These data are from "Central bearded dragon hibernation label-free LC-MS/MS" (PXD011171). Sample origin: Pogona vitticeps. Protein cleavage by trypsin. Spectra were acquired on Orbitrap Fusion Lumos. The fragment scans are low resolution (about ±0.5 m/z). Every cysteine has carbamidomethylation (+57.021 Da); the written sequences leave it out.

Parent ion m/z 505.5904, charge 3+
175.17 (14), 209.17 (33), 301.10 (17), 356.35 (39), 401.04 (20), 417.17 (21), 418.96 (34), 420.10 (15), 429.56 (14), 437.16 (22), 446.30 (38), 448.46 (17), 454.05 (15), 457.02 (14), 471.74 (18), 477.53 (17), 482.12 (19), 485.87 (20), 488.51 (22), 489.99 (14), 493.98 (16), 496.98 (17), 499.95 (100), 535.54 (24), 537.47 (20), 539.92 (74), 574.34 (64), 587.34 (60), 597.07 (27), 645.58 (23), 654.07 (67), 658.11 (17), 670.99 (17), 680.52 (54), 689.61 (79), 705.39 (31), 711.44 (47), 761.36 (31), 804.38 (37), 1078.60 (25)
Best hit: HANNPGNVHKAAER
Reliability: confident, 99%
Mods: none
Elemental formula: C62H99N25O20
Share of listed intensity explained: 59%
Cleavages seen: 9 of 13
Organism: Pogona vitticeps
Measured neutral mass: 1513.749 Da
Residues the ladder does not order: P5-N7, A11-E13
Explained peaks:
175.17 (14) "y1+", 209.17 (33) "b2+", 301.10 (17) "n/a", 356.35 (39) "y6++", 401.04 (20) "n/a", 417.17 (21) "n/a", 418.96 (34) "n/a", 420.10 (15) "n/a", 429.56 (14) "n/a", 437.16 (22) "b4+", 446.30 (38) "y4+", 448.46 (17) "n/a", 454.05 (15) "n/a", 457.02 (14) "n/a", 471.74 (18) "n/a", 477.53 (17) "n/a", 482.12 (19) "n/a", 485.87 (20) "n/a", 488.51 (22) "n/a", 489.99 (14) "n/a", 493.98 (16) "n/a", 496.98 (17) "n/a", 499.95 (100) "precursor-H2O+++", 535.54 (24) "b10++", 537.47 (20) "n/a", 539.92 (74) "y10++", 574.34 (64) "y5+", 587.34 (60) "n/a", 597.07 (27) "y11++", 645.58 (23) "n/a", 654.07 (67) "y12++", 658.11 (17) "n/a", 670.99 (17) "b13++", 680.52 (54) "n/a", 689.61 (79) "y13++", 705.39 (31) "b7+", 711.44 (47) "y6+", 761.36 (31) "n/a", 804.38 (37) "b8+", 1078.60 (25) "y10+"